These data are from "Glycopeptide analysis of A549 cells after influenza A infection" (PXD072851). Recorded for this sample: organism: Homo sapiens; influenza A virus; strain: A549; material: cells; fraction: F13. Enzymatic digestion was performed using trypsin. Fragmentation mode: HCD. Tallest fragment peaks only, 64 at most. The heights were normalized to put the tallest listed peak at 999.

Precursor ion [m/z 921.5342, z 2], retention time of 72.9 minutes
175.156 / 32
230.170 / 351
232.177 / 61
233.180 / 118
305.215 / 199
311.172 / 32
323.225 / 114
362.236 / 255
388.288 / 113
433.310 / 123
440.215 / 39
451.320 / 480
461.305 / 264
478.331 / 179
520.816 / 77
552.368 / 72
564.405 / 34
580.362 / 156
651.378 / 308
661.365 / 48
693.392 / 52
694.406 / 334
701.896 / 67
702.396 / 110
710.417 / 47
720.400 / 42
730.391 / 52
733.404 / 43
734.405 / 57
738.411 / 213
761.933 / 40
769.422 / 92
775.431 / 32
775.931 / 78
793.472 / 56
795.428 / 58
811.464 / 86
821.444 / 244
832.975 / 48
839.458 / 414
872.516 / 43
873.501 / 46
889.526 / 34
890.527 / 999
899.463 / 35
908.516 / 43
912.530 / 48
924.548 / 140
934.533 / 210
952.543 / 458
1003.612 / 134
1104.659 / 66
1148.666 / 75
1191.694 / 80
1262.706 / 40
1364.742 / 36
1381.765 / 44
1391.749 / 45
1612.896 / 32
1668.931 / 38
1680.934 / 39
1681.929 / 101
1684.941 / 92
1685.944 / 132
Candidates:
1) [TMTpro]-GVW[Trp->Kynurenin]STLPVNEK[TMTpro] [probable, 90%]
Molecular formula: C71[13C]14H138N16[15N]4O24
Precursor error: -0.3 ppm
Explained intensity: 70%
Bond coverage: 10 of 10
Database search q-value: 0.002
Protein: YTH domain-containing protein 1 (YTHDC1, Q96MU7)
Position in protein: 375-385
Precursor neutral mass: 1841.054 Da
Stretches of unproven order: none
Peak annotations:
305.22,cleaved tag
311.17,int. PVN
362.24,b1
433.31,a2
440.22,int. PVNE
451.32,y1
461.31,b2
580.36,y2
651.38,b3
694.41,y3
710.42,a4
720.40,b4-18
738.41,b4
793.47,y4
811.46,a5
821.44,b5-18
839.46,b5
872.52,y5-18
873.50,y5-17
890.53,y5
912.53,prec-18^2
924.55,a6
934.53,b6-18
952.54,b6
1003.61,y6
1104.66,y7
1148.67,b8
1191.69,y8
1262.71,b9
1364.74,y9-17
1381.77,y9
1391.75,b10